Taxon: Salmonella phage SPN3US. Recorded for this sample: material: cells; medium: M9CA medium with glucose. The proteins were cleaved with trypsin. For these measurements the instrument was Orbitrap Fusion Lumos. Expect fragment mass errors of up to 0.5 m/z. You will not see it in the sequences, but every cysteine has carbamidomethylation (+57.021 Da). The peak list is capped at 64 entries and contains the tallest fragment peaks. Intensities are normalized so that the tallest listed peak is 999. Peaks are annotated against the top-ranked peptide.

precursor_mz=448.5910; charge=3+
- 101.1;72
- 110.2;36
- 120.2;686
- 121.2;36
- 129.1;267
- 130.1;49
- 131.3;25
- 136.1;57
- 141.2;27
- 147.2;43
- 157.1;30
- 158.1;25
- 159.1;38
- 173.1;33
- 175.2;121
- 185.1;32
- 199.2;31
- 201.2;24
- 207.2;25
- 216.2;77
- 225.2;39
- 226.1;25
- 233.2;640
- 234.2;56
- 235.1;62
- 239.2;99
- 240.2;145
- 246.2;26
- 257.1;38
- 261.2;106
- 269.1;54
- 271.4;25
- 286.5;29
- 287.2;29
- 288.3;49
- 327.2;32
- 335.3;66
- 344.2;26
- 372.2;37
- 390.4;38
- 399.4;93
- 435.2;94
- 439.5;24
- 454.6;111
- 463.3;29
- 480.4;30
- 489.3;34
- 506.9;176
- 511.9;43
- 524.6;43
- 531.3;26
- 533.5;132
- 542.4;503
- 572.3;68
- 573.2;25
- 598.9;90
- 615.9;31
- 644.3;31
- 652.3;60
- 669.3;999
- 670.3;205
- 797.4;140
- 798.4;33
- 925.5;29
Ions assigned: y_1 +R at 175.2 | y_2 +I at 288.3 | y_3 +F at 435.2 | y_4 +H at 572.3 | y_5 +P at 669.3 | y_5^2+ at 335.3 | y_6 +K at 797.4 | y_6^2+ at 399.4 | y_7 +Q at 925.5 | y_7^2+ at 463.3 | y_8^2+ +S at 506.9 | y_9^2+ +A at 542.4 | y_10^2+ +I at 598.9 | b_2 +FI at 261.2 | y_9-H2O^2+ at 533.5 | a_2 at 233.2 | Imm-H at 110.2 | Imm-F at 120.2 | y_4 13C at 573.2 | y_5 13C at 670.3 | y_6 13C at 798.4
Candidate: FIASQKPHFIR
Confidence in the match: 0.99
Calculated monoisotopic mass: 1342.7510 Da; Share of listed intensity explained: 67%; Bonds covered: 10 of 10; Residues the ladder does not order: none